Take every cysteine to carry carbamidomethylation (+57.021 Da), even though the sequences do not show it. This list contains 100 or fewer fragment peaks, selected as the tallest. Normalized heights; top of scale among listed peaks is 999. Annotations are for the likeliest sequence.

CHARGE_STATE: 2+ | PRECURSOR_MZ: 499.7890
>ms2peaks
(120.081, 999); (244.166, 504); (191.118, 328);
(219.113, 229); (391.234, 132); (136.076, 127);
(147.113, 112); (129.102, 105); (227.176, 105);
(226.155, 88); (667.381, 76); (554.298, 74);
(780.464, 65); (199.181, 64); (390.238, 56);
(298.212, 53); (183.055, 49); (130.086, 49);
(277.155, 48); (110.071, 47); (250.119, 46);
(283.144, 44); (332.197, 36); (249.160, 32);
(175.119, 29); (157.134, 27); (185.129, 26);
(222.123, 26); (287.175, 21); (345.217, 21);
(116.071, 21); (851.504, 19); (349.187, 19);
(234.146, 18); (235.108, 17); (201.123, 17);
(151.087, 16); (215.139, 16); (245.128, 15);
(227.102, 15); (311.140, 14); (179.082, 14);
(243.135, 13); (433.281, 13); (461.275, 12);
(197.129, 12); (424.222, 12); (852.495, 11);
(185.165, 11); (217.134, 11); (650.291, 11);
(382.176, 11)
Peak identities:
120.081	imm(F)
244.166	y2
191.118	a2
219.113	b2
391.234	y3
136.076	imm(Y)
147.113	y1
129.102	y1-H2O
227.176	LL internal
226.155	y2-H2O
667.381	y5
554.298	y4
780.464	y6
199.181	LL-CO internal
390.238	LLY internal
298.212	ALL internal
130.086	y1-NH3
277.155	LY internal
283.144	YF-CO internal
332.197	b3
249.160	LY-CO internal
157.134	AL-CO internal
185.129	AL internal
851.504	y7
245.128	FP internal
311.140	YF internal
461.275	ALLY internal
424.222	LYF internal
217.134	FP-CO internal
Ranking:
1. FALLYFPK (firm)
Mods: none; Chemical formula: C53H75N9O10; Precursor error: -0.2 ppm; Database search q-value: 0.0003; Observed mass: 997.563 Da

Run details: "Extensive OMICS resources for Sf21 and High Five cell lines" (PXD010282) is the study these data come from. The study covers Spodoptera frugiperda and Trichoplusia ni. Sample details: strain: Sf21; material: cells; extract: tryptic peptides, high pH reversed-phase prefractionated; method: MaxQuant Andromeda peak list, HCD FTMS. The proteins had been digested by trypsin. Peaks come from MaxQuant's processed lists, in which most multiply charged fragments are given as 1+.